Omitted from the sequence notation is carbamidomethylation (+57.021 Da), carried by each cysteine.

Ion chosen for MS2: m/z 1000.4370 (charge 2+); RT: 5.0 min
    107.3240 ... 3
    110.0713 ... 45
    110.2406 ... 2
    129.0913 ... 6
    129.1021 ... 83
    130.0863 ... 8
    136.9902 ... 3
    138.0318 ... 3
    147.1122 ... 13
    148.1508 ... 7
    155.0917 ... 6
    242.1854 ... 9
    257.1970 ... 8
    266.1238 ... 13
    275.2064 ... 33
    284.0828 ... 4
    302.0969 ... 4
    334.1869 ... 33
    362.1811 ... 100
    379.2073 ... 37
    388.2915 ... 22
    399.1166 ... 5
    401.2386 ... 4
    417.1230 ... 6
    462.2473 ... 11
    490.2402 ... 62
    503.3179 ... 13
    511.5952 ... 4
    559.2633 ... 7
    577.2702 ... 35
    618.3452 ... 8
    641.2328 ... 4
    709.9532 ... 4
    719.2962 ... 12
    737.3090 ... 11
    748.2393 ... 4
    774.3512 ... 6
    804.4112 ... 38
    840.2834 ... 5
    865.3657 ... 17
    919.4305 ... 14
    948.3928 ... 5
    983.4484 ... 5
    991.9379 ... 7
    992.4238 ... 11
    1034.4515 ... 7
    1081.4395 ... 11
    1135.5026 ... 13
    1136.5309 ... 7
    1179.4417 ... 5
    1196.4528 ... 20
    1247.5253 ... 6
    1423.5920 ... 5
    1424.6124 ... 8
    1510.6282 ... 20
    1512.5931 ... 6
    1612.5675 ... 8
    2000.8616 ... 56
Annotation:
y(1) +K	147.1122
y(2) +K	275.2064
y(3) +L	388.2915
y(4) +D	503.3179
y(5) +D	618.3452
y(7) +GE	804.4112
y(8) +D	919.4305
y(9) +D	1034.4515
y(10) +T	1135.5026
y(12) +CQ	1423.5920
y(13) +S	1510.6282
b(3) +[-17.0265]-QLH	362.1811
b(4) +Q	490.2402
b(5) +S	577.2702
b(6) +C	737.3090
b(7) +Q	865.3657
b(9) +TD	1081.4395
b(10) +D	1196.4528
b(14)	1612.5675
y(1)-H2O	129.1021
y(1)-NH3	130.0863
y(2)-H2O	257.1970
b(5)-H2O	559.2633
b(6)-H2O	719.2962
b(8)-H2O	948.3928
b(10)-NH3	1179.4417
a(3)	334.1869
a(4)	462.2473
LK internal	242.1854
HQ internal	266.1238
DGE internal	302.0969
LHQ internal	379.2073
DDGE internal	417.1230
Imm-H	110.0713
Proposed peptide: [-17.0265]-QLHQSCQTDDGEDDLKK
Reliability: secure
PTMs: cyclisation to pyroglutamate on the N-terminus
Monoisotopic mass: 1998.8589 Da
Precursor error: +0.3 ppm
Matched intensity: 81%
Observed mass: 1998.859 Da

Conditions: The sample: material: cells. The sample was digested using trypsin. Instrument of acquisition: Orbitrap Fusion Lumos.